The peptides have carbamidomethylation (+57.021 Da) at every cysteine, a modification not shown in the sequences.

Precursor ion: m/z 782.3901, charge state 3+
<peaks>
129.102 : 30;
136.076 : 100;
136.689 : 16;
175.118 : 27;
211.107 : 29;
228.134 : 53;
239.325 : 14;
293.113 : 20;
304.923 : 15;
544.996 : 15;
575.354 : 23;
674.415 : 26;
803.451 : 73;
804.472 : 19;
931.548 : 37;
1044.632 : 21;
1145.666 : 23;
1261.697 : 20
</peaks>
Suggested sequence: VQSDYETDFDTLKEVTSLVR (prob. 90%)
Modified residues: none; Theoretical neutral mass: 2344.1434 Da; Precursor mass error: +2.1 ppm; Intensity explained: 77%; Observed mass: 2344.148 Da; Residues the ladder does not order: V1-Q2, S3-D10, T16-V19
Identified fragments:
136.076,immonium Y
803.451,y7
228.134,b2
931.548,y8
211.107,b2-NH3
175.118,y1
674.415,y6
1145.666,y10
575.354,y5
1044.632,y9
293.113,int(YE)

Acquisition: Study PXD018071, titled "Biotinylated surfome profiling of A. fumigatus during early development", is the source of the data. The material is from Aspergillus fumigatus CEA10. Conditions of this sample: strain: CEA10; extract: SDS buffer extract. Protease for the digest: trypsin. Mass spectrometer used: Q Exactive HF.